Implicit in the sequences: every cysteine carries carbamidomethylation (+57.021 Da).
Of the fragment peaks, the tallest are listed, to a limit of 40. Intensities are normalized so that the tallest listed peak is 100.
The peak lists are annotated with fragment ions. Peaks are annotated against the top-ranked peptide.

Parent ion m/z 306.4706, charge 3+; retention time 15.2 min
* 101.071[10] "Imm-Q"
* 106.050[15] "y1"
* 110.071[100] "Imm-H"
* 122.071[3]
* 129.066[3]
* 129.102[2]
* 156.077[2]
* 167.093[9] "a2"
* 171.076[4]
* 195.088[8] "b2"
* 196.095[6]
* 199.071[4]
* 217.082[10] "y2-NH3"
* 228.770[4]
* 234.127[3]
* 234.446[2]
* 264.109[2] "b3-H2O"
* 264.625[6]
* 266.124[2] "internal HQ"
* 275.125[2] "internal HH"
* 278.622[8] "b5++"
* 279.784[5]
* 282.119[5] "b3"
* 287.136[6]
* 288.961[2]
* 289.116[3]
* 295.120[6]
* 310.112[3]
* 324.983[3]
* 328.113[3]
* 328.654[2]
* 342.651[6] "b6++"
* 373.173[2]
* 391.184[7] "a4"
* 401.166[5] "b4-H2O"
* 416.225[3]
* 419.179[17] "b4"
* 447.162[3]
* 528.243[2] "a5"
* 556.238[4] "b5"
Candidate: HGSHHQQS
Posterior probability: 0.99
Close rivals: -
Mods: none
Monoisotopic mass: 916.3900 Da
Precursor mass error: -0.0 ppm
Order not shown by the fragments: H1-G2

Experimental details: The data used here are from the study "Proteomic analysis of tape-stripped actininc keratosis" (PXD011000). Organism of origin: Homo sapiens. Experimental condition: material: skin stratum corneum (tape strip); clinical group: actinic keratosis lesion. Cleavage enzyme: trypsin. Acquisition details: instrument Q Exactive, fragmentation HCD.